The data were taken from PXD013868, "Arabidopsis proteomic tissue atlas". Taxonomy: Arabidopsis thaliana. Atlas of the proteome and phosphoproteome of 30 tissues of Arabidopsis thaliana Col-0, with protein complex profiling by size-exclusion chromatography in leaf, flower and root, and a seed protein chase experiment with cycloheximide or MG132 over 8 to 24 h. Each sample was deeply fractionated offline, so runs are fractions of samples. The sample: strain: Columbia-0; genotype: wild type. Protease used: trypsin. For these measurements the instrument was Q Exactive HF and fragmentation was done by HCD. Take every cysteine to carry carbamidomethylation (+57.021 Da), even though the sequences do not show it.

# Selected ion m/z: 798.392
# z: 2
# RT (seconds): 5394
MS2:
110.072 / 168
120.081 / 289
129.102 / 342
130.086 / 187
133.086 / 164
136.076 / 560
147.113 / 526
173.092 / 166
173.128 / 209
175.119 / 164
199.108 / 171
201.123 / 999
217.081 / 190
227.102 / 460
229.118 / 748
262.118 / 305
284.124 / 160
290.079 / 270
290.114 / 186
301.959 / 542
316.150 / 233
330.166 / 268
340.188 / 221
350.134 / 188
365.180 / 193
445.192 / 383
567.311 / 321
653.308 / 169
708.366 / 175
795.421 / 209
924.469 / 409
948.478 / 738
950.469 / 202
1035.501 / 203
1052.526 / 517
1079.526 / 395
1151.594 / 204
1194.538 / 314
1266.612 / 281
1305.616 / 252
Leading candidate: DLTDVQEDIGTYVK, 99%
Modified residues: none
Elemental formula: C69H110N16O27
Calculated mass: 1594.7726 Da
Intensity explained: 52%
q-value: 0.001
Termini: one end was not made by the enzyme
Stretches of unproven order: D1-L2, D8-I9, G10-V13
Peak annotations: y1-H2O at 129.102 | y1-NH3 at 130.086 | imm(Y) at 136.076 | y1 at 147.113 | a2 at 201.123 | internal TD at 217.081 | b2 at 229.118 | internal TDV at 316.150 | b3 at 330.166 | b4 at 445.192 | y5 at 567.311 | y7 at 795.421 | y8 at 924.469 | y9-NH3 at 1035.501 | y9 at 1052.526 | y10 at 1151.594 | y11 at 1266.612